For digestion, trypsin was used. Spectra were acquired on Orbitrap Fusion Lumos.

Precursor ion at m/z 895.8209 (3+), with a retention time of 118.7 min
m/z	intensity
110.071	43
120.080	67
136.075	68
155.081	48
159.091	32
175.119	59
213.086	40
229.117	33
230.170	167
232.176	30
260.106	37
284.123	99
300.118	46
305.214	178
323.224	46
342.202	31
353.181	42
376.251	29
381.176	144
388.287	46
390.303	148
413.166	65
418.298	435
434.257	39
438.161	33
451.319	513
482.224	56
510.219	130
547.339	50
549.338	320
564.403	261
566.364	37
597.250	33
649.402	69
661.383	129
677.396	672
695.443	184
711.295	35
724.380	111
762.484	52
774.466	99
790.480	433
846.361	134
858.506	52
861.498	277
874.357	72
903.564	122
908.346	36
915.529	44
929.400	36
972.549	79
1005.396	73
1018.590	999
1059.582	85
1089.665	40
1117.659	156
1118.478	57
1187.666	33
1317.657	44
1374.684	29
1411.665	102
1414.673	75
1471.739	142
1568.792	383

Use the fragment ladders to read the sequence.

The neutral mass calculated from the precursor m/z 895.8209 and charge 3+ is 2684.441 Da.

y ladder from the C-terminus, baseline water + proton = 19.018:
y1 451.319: +432.301 = K(+304.21)
y2 564.403: +113.084 = L/I
y3 695.443: +131.040 = M
y4 858.506: +163.063 = Y
y5 915.529: +57.023 = G
y6 972.549: +57.020 = G
y7 1059.582: +87.033 = S
y9 1317.657: +258.075 = a mass that would fit E + E
y10 1374.684: +57.027 = G
y11 1471.739: +97.055 = P
y12 1568.792: +97.053 = P
How far from the last y ion to MH+? 1116.66 = a gap, left open

b series | from N-terminus | start H+ (1.007):
b1 418.298: +417.291 = L/I with the terminal +304.21
b2 549.338: +131.040 = M
b3 677.396: +128.058 = Q
b4 790.480: +113.084 = L/I
b5 903.564: +113.084 = L/I
b6 1018.590: +115.026 = D
b7 1117.659: +99.069 = V

Reading, N- to C-terminus: (+304.21)-LMQLLDVPPG<gap 258.075>SGGYMLK(+304.21) (unresolved stretches are given as masses). Each L may be isoleucine.

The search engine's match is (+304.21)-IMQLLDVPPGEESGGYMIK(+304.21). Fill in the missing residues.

258.075: EE, 258.085 by calculation
The whole peptide comes to 2684.441 Da, against 2684.441 measured.

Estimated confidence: 99%
Explained peaks:
  451.319 y1
  564.403 y2
  695.443 y3
  858.506 y4
  915.529 y5
  972.549 y6
  1059.582 y7
  1317.657 y9
  1374.684 y10
  1471.739 y11
  1568.792 y12
  418.298 b1
  549.338 b2
  677.396 b3
  790.480 b4
  903.564 b5
  1018.590 b6
  1117.659 b7
  390.303 a1
  649.402 a3
  762.484 a4
  1089.665 a7
  155.081 PG internal
  229.117 LD internal
  260.106 MQ internal
  284.123 PGE internal
  342.202 LLD internal
  381.176 PPGE internal
  413.166 PGEE internal
  510.219 PPGEE internal
  597.250 PPGEES internal
  136.075 Imm-Y
  305.214 intact tag